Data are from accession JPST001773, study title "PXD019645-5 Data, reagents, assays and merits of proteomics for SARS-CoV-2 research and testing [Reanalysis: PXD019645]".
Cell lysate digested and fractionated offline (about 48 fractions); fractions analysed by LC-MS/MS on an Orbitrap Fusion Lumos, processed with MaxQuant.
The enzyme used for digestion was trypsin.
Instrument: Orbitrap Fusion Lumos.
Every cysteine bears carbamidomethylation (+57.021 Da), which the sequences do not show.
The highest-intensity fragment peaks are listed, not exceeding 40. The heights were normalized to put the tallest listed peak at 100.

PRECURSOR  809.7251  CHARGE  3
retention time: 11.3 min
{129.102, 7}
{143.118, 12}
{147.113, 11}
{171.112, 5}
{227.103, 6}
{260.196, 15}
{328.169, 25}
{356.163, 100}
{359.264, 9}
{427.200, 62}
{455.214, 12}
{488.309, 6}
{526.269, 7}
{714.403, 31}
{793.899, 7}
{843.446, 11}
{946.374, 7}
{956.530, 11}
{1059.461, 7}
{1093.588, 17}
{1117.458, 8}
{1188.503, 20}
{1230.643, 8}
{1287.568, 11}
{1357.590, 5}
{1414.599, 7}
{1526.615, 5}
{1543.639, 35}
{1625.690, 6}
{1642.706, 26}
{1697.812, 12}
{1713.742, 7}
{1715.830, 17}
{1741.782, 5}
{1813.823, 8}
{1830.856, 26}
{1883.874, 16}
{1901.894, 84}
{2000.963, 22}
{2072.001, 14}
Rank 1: [Gln->pyro-Glu]-QMIAVADENQNHHLEPEEVLK
Match confidence: secure, 99%
Modified residues: cyclisation to pyroglutamate on the N-terminus; Calculated monoisotopic mass: 2426.1536 Da; Precursor error: -0.1 ppm; Matched intensity: 79%; Bonds covered: 15 of 20; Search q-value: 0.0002; Observed mass: 2426.153 Da; Order not shown by the fragments: Q1-I3, N9-N11, P16-E17
Ions assigned: 129.102 y1-H2O | 143.118 internal AV-CO | 147.113 y1 | 171.112 internal AV | 227.103 internal EP | 260.196 y2 | 328.169 a3 | 356.163 b3 | 359.264 y3 | 427.200 b4 | 455.214 internal PEEV | 488.309 y4 | 526.269 b5 | 714.403 y6 | 793.899 y13^2+ | 843.446 y7 | 956.530 y8 | 1093.588 y9 | 1230.643 y10 | 1697.812 y14-H2O | 1715.830 y14 | 1813.823 y15-NH3 | 1830.856 y15 | 1883.874 y16-H2O | 1901.894 y16 | 2000.963 y17 | 2072.001 y18